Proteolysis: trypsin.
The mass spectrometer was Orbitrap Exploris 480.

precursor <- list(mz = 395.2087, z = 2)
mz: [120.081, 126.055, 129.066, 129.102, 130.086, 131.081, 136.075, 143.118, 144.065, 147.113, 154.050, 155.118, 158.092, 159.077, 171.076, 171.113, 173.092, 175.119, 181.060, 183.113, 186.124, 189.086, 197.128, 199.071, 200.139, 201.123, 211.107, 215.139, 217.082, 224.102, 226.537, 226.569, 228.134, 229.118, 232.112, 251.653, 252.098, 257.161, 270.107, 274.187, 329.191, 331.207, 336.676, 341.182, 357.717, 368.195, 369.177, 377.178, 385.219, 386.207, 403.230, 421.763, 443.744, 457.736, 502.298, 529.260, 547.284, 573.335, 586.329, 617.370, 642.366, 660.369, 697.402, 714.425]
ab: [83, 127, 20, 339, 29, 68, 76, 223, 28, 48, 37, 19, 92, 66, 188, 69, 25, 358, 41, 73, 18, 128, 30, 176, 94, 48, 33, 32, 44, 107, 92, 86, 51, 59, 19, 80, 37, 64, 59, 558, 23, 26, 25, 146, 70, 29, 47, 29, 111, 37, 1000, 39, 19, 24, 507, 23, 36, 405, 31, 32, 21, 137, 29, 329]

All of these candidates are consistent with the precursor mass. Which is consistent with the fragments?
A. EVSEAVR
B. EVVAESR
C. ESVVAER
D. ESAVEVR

Answer: D
Matched fragment ions of the b and y series: 4 for A, 3 for B, 4 for C and 8 for D.

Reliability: almost certain, 99%
Fragment ions:
ion	m/z
y1+ +R	175.119
y2+ +V	274.187
y3+ +E	403.230
y4+ +V	502.298
y4++	251.653
y5+ +A	573.335
y6+ +S	660.369
b2+ +ES	217.082
y1-NH3+	158.092
y2-NH3+	257.161
y3-H2O+	385.219
b2-H2O+	199.071
b3-H2O+	270.107
b4-H2O+	369.177
a2+	189.086
p-H2O++	386.207
int(SA-CO)	131.081
int(AV-CO)	143.118
int(SA)	159.077
int(AV)	171.113
int(VE-CO)	201.123
int(VE-H2O)	211.107
int(VE)	229.118